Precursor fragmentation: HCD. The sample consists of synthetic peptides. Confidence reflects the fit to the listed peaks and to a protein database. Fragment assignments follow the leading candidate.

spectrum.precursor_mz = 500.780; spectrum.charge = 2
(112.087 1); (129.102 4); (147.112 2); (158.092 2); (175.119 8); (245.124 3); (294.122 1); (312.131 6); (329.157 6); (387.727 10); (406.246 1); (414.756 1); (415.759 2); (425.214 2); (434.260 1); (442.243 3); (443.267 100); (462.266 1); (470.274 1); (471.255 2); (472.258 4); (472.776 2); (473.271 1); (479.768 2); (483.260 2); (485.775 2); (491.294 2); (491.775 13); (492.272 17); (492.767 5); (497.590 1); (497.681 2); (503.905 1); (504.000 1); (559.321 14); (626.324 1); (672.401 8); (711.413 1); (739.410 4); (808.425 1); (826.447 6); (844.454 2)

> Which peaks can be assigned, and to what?
112.087 Imm-R-NH3; 158.092 y1-NH3; 175.119 y1; 245.124 y2-NH3; 312.131 b3-NH3; 329.157 b3; 406.246 y7-NH3^2; 414.756 y7^2; 425.214 b4-NH3; 434.260 y8-H2O^2; 442.243 b4; 443.267 y8^2; 462.266 y4; 491.775 p-H2O^2; 492.272 p-NH3^2; 559.321 y5; 626.324 b6; 672.401 y6; 711.413 a7; 739.410 b7; 808.425 b8-H2O; 826.447 b8

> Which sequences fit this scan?
DGRLPSLSR (99%)

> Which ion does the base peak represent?
For m/z 443.267, the assignment is y8^2: the last 8 residues (GRLPSLSR), charge 2+.

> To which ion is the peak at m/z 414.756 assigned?
That's y7^2 at m/z 414.756, in other words the last 7 residues (RLPSLSR), charge 2+.